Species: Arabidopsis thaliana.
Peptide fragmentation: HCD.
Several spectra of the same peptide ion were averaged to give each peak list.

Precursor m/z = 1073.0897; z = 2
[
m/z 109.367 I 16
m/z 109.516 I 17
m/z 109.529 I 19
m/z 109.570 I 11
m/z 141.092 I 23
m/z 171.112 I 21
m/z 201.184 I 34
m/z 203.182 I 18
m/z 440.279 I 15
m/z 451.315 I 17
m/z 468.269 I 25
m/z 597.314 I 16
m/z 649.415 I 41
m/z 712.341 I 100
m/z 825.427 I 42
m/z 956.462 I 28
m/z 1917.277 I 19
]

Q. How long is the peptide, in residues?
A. It has 14 residues.

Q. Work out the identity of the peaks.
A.
int(GI): 171.112
a1: 440.279
y1: 451.315
b1: 468.269
b2: 597.314
y3: 649.415
b3: 712.341
b4: 825.427
b5: 956.462

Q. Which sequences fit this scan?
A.
* [iTRAQ8plex]-YEDLMAAGIIDPTK[iTRAQ8plex] (0.99)

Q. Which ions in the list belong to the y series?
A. y1 and y3.

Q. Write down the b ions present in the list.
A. b1, b2, b3, b4 and b5.

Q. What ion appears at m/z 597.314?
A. m/z 597.314 is assigned as b2, that is, the first 2 residues (YE), charge 1+.

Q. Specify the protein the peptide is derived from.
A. Chaperonin 60 subunit beta 1, chloroplastic (CPN60B1, P21240), residues 542 to 555; number of other genes with the same peptide: 2.